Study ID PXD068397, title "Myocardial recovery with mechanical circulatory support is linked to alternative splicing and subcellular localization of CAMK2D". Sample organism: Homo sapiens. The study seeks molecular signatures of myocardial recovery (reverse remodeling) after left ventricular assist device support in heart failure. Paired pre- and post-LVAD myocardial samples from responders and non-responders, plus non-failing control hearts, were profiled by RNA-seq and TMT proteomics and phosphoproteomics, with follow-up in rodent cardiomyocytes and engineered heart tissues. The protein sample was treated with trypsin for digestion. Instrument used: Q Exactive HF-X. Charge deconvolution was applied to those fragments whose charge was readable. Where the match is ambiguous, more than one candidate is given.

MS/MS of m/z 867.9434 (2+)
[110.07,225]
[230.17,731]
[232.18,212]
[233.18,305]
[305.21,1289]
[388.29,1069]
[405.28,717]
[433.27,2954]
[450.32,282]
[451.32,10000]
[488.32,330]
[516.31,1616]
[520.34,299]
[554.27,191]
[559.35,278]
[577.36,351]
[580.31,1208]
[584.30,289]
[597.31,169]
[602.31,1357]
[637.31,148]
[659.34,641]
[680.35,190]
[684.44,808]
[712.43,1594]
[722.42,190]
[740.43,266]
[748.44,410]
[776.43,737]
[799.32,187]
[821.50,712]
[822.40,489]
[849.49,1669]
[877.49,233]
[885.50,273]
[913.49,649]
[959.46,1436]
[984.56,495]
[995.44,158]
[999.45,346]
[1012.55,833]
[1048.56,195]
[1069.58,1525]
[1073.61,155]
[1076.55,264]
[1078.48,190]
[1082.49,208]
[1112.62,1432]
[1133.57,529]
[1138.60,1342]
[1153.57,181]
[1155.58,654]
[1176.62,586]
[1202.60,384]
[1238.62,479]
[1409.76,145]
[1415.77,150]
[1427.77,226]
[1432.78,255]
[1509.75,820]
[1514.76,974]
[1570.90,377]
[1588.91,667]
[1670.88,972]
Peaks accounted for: 451.32 -> y1 +K(tmtpro), 602.31 -> y2 +C(triox), 659.34 -> y3 +G, 822.40 -> y4 +Y, 959.46 -> y5 +H, 1155.58 -> y7 +PV, 433.27 -> b1 +(tmtpro)-Q, 580.31 -> b2 +M(ox), 776.43 -> b4 +PV, 913.49 -> b5 +H, 1076.55 -> b6 +Y, 1133.57 -> b7 +G, 584.30 -> y2-18, 1238.62 -> y8-64, 516.31 -> b2-64, 712.43 -> b4-64, 849.49 -> b5-64, 1012.55 -> b6-64, 1069.58 -> b7-64, 405.28 -> a1, 748.44 -> a4, 885.50 -> a5, 1048.56 -> a6, 554.27 -> internal-PVHYG, 110.07 -> imm H, 305.21 -> cleaved tag
First choice: (tmtpro)-QM(ox)PVHYGC(triox)K(tmtpro)
Probability correct: 0.90
Alternative assignments: n/a
PTMs: a TMTpro tag on the N-terminus, oxidation on M2, trioxidation on C8 and a TMTpro tag on K9
Molecular formula: C62[13C]14H121N15[15N]4O22S2
Monoisotopic mass: 1733.8726 Da
Backbone bonds with an ion: 7 of 8
From protein: 2-oxoisovalerate dehydrogenase subunit alpha, mitochondrial (BCKDHA, P12694)
Residues: 190-198
Organism: Homo sapiens
Stretches of unproven order: P3-V4